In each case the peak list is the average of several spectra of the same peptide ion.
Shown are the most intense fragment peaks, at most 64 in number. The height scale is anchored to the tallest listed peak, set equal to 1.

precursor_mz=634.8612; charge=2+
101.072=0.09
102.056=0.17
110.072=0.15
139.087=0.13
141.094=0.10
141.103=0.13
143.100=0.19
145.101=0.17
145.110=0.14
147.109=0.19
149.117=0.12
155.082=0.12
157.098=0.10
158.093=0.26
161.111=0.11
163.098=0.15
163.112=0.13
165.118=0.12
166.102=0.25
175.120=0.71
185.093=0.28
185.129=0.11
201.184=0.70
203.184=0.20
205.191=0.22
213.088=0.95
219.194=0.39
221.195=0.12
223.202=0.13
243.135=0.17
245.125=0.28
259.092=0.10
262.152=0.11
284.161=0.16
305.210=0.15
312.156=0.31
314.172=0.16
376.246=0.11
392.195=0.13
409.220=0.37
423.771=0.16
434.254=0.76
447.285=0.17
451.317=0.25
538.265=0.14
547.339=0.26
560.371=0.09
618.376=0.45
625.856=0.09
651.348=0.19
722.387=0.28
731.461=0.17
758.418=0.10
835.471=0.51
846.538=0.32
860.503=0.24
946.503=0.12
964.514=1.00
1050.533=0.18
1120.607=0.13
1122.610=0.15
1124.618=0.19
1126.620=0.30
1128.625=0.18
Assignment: (+304.21)-ELAIEFSR (confidence 0.99)
Molecular formula: C50[13C]7H93N14[15N]O17 | Theoretical neutral mass: 1267.7079 Da | Intensity explained: 36% | Backbone bonds with an ion: 7 of 7 | Protein's organism: Escherichia coli | Stretches of unproven order: none
What each peak is: 175.120 -> y1, 262.152 -> y2, 409.220 -> y3, 538.265 -> y4, 651.348 -> y5, 722.387 -> y6, 835.471 -> y7, 434.254 -> b1, 547.339 -> b2, 618.376 -> b3, 731.461 -> b4, 860.503 -> b5, 158.093 -> y1-NH3, 245.125 -> y2-NH3, 392.195 -> y3-NH3, 625.856 -> precursor-H2O(2+), 314.172 -> internal AIE, 102.056 -> imm. E, 305.210 -> intact tag

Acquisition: Taxon: Escherichia coli. Fragmentation mode: HCD.